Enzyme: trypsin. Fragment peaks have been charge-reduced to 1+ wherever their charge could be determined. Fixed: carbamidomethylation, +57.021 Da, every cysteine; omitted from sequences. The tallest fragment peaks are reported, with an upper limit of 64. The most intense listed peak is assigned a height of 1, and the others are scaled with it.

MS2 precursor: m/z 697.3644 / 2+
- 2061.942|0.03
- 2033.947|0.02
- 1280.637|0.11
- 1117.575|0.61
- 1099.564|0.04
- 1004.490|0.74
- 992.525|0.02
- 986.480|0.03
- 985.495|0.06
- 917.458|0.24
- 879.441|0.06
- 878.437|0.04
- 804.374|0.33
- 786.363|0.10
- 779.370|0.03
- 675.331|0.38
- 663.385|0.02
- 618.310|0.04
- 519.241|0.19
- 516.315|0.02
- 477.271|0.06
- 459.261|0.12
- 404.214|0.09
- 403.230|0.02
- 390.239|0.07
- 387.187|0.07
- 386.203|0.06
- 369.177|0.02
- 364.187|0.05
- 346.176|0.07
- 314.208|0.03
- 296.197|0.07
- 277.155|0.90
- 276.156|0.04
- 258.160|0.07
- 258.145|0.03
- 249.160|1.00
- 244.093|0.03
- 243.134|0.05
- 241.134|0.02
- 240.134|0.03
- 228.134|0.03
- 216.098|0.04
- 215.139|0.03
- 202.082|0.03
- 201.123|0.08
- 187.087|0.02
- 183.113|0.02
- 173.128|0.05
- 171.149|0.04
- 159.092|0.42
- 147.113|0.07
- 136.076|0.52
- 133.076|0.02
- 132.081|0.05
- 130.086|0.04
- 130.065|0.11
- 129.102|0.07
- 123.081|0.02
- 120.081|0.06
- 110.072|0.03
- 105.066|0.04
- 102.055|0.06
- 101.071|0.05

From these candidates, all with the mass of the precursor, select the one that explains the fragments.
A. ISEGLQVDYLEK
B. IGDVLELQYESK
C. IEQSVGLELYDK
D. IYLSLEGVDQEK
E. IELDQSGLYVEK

IYLSLEGVDQEK, listed as D.

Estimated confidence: 0.99
Peak annotations:
| m/z | ion |
|---|---|
| 147.113 | y1+ +K |
| 276.156 | y2+ +E |
| 404.214 | y3+ +Q |
| 519.241 | y4+ +D |
| 618.310 | y5+ +V |
| 675.331 | y6+ +G |
| 804.374 | y7+ +E |
| 917.458 | y8+ +L |
| 1004.490 | y9+ +S |
| 1117.575 | y10+ +L |
| 1280.637 | y11+ +Y |
| 277.155 | b2+ +IY |
| 390.239 | b3+ +L |
| 477.271 | b4+ +S |
| 129.102 | y1-H2O+ |
| 130.086 | y1-NH3+ |
| 258.145 | y2-H2O+ |
| 386.203 | y3-H2O+ |
| 387.187 | y3-NH3+ |
| 786.363 | y7-H2O+ |
| 986.480 | y9-H2O+ |
| 1099.564 | y10-H2O+ |
| 459.261 | b4-H2O+ |
| 249.160 | a2+ |
| 173.128 | int. LS-CO |
| 183.113 | int. LS-H2O |
| 201.123 | int. LS |
| 215.139 | int. LE-CO |
| 216.098 | int. DQ-CO |
| 243.134 | int. LE |
| 244.093 | int. DQ |
| 296.197 | int. LSL-H2O |
| 314.208 | int. LSL |
| 346.176 | int. YLS-H2O |
| 364.187 | int. YLS |
| 101.071 | Q immonium |
| 102.055 | E immonium |
| 136.076 | Y immonium |